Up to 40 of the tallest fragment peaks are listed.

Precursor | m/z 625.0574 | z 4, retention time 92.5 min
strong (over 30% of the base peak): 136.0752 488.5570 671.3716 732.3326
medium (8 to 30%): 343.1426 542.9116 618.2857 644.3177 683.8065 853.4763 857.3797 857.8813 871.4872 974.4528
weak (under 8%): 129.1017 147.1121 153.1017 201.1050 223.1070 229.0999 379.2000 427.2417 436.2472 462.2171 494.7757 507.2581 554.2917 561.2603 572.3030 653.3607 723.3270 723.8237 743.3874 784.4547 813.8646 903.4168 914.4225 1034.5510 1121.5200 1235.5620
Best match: KNLESVLSYPMNFAC(cam)VHQTMK, 99%
PTMs: carbamidomethylation on C15
Molecular formula: C109H173N29O32S3
Intensity explained: 95%
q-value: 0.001
Protein match: Serpin family G member 1 (SERPING1, F7CZW9)
Taxon: Equus caballus
Measured neutral mass: 2496.200 Da
Order not fixed by the main ion series: K1-S5, T19-M20
Explained peaks: y1-H2O (129.10), Y immonium (136.08), y1 (147.11), internal PM-CO (201.11), internal PM (229.10), internal PMN (343.14), y3 (379.20), b8-H2O²⁺ (427.24), b8²⁺ (436.25), y12³⁺ (488.56), y4 (507.26), y13³⁺ (542.91), b5-H2O (554.29), y9²⁺ (561.26), b5 (572.30), y10²⁺ (618.29), y5 (644.32), b6-H2O (653.36), b6 (671.37), y11²⁺ (683.81), y12-H2O²⁺ (723.33), y12-NH3²⁺ (723.82), y12²⁺ (732.33), y6 (743.39), b7 (784.45), y13²⁺ (813.86), b8-H2O (853.48), y14²⁺ (857.38), y14²⁺ M+1 (857.88), b8 (871.49), y7 (903.42), y8 (974.45), b9 (1034.55), y9 (1121.52), y10 (1235.56)

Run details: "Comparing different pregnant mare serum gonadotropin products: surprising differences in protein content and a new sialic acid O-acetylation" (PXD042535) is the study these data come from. The sample was taken from Equus caballus. Conditions of this sample: material: pregnant mare serum gonadotropin product; product: company C. For digestion, trypsin was used. Acquisition was done on Q Exactive.